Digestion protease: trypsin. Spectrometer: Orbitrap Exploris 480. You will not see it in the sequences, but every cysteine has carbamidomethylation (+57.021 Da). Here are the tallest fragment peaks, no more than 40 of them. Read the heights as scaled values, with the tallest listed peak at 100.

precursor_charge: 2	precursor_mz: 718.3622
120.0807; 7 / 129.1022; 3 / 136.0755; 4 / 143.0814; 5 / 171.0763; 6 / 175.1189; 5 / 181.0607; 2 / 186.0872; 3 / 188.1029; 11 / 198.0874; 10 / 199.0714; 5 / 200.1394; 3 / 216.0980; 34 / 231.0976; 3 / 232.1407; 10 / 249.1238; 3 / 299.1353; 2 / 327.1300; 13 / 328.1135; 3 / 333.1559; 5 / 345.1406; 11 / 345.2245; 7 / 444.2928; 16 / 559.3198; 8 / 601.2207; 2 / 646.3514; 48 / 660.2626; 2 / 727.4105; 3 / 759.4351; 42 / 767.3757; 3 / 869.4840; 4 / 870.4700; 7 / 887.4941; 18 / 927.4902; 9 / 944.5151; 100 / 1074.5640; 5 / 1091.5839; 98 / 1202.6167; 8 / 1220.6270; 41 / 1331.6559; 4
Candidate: NTEFGQISDVIGR
Estimated probability: 99%
Elemental formula: C61H98N18O22 | Calculated mass: 1434.7103 Da | Mass error: -0.3 ppm | Share of listed intensity explained: 93% | Precursor neutral mass: 1434.710 Da
Peaks accounted for: 944.5151 -> y9 | 1091.5839 -> y10 | 646.3514 -> y6 | 759.4351 -> y7 | 1220.6270 -> y11 | 216.0980 -> b2 | 887.4941 -> y8 | 444.2928 -> y4 | 327.1300 -> b3-H2O | 188.1029 -> a2 | 345.1406 -> b3 | 198.0874 -> b2-H2O | 232.1407 -> y2 | 927.4902 -> y9-NH3 | 1202.6167 -> y11-H2O | 559.3198 -> y5 | 345.2245 -> y3 | 120.0807 -> imm(F) | 870.4700 -> y8-NH3 | 1074.5640 -> y10-NH3 | 199.0714 -> b2-NH3 | 175.1189 -> y1 | 333.1559 -> FGQ internal | 869.4840 -> y8-H2O | 328.1135 -> b3-NH3 | 231.0976 -> TE internal | 186.0872 -> GQ internal | 660.2626 -> b6-NH3